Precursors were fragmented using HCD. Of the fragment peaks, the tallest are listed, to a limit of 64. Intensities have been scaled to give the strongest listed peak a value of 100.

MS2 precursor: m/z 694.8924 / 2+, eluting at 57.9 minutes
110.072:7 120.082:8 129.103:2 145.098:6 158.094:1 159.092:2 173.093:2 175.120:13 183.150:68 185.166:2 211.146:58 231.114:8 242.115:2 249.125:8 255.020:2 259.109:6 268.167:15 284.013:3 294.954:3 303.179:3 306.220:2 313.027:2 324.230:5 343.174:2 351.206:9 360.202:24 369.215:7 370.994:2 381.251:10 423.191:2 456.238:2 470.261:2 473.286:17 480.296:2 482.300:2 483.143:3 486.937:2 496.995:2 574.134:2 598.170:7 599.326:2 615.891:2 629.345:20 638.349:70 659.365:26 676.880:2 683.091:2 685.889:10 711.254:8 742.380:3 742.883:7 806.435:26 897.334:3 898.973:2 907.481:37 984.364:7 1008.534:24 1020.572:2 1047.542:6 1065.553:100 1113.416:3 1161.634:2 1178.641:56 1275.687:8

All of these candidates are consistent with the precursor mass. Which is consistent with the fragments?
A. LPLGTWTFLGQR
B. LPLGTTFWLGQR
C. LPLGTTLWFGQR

Answer B: LPLGTTFWLGQR. Matched b and y fragment ions: 14 for A, 16 for B and 14 for C.

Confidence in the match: near certain
Annotated peaks: 120.082 = immonium F, 158.094 = y1-NH3, 159.092 = immonium W, 175.120 = y1, 183.150 = a2, 211.146 = b2, 231.114 = TF-H2O internal, 249.125 = TF internal, 268.167 = PLG internal, 303.179 = y2, 306.220 = b3-H2O, 324.230 = b3, 343.174 = y3-NH3, 360.202 = y3, 369.215 = PLGT internal, 381.251 = b4, 470.261 = PLGTT internal, 473.286 = y4, 482.300 = b5, 629.345 = y11-H2O(2+), 638.349 = y11(2+), 659.365 = y5, 685.889 = prec-H2O(2+), 806.435 = y6, 907.481 = y7, 1008.534 = y8, 1047.542 = y9-H2O, 1065.553 = y9, 1178.641 = y10, 1275.687 = y11